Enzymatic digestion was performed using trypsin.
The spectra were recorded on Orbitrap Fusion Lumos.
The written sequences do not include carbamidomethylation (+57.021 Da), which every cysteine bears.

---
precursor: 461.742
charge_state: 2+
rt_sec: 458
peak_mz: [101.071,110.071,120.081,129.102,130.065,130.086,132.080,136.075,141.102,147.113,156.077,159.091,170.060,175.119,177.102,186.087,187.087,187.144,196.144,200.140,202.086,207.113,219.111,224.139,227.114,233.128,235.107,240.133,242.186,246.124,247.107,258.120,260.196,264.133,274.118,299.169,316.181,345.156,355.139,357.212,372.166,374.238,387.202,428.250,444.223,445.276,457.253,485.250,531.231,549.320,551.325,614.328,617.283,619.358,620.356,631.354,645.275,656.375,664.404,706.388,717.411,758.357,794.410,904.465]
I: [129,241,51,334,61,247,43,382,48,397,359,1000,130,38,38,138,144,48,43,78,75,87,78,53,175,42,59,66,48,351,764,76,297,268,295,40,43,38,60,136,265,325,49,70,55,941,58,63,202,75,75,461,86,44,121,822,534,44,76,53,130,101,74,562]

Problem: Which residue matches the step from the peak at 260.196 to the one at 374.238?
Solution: The spacing comes out at 114.042. That corresponds to asparagine (N), residue mass 114.043.

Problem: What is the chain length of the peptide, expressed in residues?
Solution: Number of residues: 7.

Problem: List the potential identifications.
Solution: {"QYWANLK": "99%"}

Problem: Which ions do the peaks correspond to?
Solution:
101.071  a1+
129.102  y1-H2O+
130.086  y1-NH3+
136.075  imm. Y
147.113  y1+
159.091  imm. W
186.087  internal-AN
242.186  y2-H2O+
260.196  y2+
264.133  a2+
274.118  b2-H2O+
299.169  internal-ANL
316.181  y5++
357.212  y3-NH3+
372.166  internal-WAN
374.238  y3+
428.250  y4-NH3+
445.276  y4+
485.250  internal-WANL
531.231  b4-H2O+
614.328  y5-NH3+
631.354  y5+
645.275  b5-H2O+
758.357  b6-H2O+
794.410  y6+

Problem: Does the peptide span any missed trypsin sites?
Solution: No missed cleavages.

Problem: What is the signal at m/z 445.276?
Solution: That's y4+ at m/z 445.276, in other words the last 4 residues (ANLK), charge 1+.